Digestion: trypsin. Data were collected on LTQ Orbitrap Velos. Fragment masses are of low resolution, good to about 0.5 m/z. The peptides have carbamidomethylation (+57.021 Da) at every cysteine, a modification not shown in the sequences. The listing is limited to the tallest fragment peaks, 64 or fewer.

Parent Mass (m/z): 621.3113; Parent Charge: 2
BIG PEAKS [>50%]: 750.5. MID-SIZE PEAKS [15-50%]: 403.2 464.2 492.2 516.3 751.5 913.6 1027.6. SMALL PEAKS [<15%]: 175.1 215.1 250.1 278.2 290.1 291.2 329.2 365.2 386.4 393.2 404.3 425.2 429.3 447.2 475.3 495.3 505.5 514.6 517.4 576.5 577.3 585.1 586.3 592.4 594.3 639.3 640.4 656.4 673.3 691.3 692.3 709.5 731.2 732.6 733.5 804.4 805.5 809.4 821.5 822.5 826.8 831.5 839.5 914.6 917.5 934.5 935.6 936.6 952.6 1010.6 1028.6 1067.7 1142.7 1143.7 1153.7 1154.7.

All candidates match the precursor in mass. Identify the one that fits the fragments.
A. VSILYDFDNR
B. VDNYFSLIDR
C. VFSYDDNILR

B, sequence VDNYFSLIDR. Matched b and y ions per candidate: 6 for A, 16 for B and 3 for C.

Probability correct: 0.99
Annotated peaks: y1 at 175.1; b2 at 215.1; y2 at 290.1; b3 at 329.2; y3 at 403.2; y3 13C at 404.3; a4 at 464.2; b4-NH3 at 475.3; b4 at 492.2; y8²⁺ at 514.6; y4 at 516.3; y4 13C at 517.4; b5 at 639.3; b5 13C at 640.4; y6 at 750.5; y6 13C at 751.5; b7 at 839.5; y7 at 913.6; y7 13C at 914.6; b8-H2O at 934.5; b8 at 952.6; y8 at 1027.6; y8 13C at 1028.6; y9 at 1142.7